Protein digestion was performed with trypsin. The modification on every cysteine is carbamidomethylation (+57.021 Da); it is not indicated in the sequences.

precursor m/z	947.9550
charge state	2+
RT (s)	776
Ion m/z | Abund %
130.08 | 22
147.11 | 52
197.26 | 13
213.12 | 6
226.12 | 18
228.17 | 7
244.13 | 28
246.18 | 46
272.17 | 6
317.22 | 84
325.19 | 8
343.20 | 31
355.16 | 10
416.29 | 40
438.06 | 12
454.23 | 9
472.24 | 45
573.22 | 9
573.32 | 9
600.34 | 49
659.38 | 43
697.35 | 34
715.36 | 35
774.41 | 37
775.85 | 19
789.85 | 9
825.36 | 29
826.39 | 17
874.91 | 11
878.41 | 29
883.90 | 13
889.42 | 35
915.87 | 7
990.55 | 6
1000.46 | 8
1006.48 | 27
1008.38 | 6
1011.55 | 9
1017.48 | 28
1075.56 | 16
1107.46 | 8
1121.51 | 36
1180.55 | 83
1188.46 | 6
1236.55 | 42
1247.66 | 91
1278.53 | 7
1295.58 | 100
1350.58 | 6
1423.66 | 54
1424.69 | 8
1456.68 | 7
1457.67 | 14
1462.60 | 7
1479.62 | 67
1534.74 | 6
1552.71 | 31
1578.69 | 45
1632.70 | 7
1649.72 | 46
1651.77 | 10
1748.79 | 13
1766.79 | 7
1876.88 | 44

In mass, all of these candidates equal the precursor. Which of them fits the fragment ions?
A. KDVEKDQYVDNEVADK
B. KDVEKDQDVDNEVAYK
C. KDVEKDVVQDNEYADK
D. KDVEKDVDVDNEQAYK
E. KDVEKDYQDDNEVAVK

Candidate E. Matched b and y fragment ions: 18 for A, 16 for B, 16 for C, 16 for D and 33 for E.

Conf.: near certain, 99%
Peak identities: 130.08 = y1-17, 147.11 = y1, 226.12 = b2-18, 228.17 = y2-18, 244.13 = b2, 246.18 = y2, 317.22 = y3, 325.19 = b3-18, 343.20 = b3, 416.29 = y4, 454.23 = b4-18, 472.24 = b4, 600.34 = b5, 659.38 = y6, 697.35 = b6-18, 715.36 = b6, 774.41 = y7, 789.85 = b13^2+, 825.36 = b14^2+, 826.39 = y14^2+, 874.91 = b15^2+, 878.41 = b7, 883.90 = y15^2+, 889.42 = y8, 1000.46 = y9-17, 1006.48 = b8, 1017.48 = y9, 1121.51 = b9, 1180.55 = y10, 1236.55 = b10, 1278.53 = y11-17, 1295.58 = y11, 1350.58 = b11, 1423.66 = y12, 1462.60 = b12-17, 1479.62 = b12, 1552.71 = y13, 1578.69 = b13, 1632.70 = b14-17, 1649.72 = b14, 1651.77 = y14, 1748.79 = b15, 1766.79 = y15